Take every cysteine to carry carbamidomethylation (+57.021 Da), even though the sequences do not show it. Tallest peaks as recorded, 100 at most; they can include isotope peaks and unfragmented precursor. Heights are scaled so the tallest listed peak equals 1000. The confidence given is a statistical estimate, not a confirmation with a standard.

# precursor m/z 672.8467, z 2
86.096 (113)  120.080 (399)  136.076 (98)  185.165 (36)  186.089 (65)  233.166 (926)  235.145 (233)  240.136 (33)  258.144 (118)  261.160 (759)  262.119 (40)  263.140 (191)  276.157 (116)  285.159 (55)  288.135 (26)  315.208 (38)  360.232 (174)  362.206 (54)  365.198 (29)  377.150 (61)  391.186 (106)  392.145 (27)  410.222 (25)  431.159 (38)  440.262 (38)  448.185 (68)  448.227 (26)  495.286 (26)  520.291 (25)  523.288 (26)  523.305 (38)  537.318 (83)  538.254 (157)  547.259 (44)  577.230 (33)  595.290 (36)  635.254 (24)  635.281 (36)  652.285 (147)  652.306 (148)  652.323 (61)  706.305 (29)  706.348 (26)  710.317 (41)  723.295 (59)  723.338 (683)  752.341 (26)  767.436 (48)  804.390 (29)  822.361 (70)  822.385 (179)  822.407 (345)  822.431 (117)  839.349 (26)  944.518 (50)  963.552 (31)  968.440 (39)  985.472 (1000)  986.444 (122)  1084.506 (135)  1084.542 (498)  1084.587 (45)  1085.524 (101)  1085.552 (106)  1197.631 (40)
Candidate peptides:
#1 FLVYVANFDEK (confidence 0.99)
Formula: C65H93N13O18
Calculated mass: 1343.6762 Da
Bonds covered: 9 of 10
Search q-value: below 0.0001
Taxon: Homo sapiens
Measured neutral mass: 1343.679 Da
Order not shown by the fragments: E10-K11
What each peak is:
- 86.10: imm L/I
- 120.08: imm F
- 136.08: imm Y
- 186.09: AN internal
- 233.17: a2
- 235.15: VY-CO internal
- 258.14: y2-H2O
- 261.16: b2
- 262.12: NF internal
- 263.14: VY internal
- 276.16: y2
- 285.16: VAN internal
- 360.23: b3
- 377.15: NFD internal
- 391.19: y3
- 448.19: ANFD internal
- 538.25: y4
- 635.28: y5-NH3
- 652.31: y5
- 706.31: y6-NH3
- 723.34: y6
- 804.39: y7-H2O
- 822.41: y7
- 968.44: y8-NH3
- 985.47: y8
- 1084.54: y9
- 1085.55: y9 isotope
- 1197.63: y10

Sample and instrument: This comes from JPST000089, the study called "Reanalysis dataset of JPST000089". The specimen is from Homo sapiens. The sample: strain: TIG-120; material: dermal fibroblast cells. Peptides were produced with trypsin as the protease. The peptides were measured on TripleTOF 5600.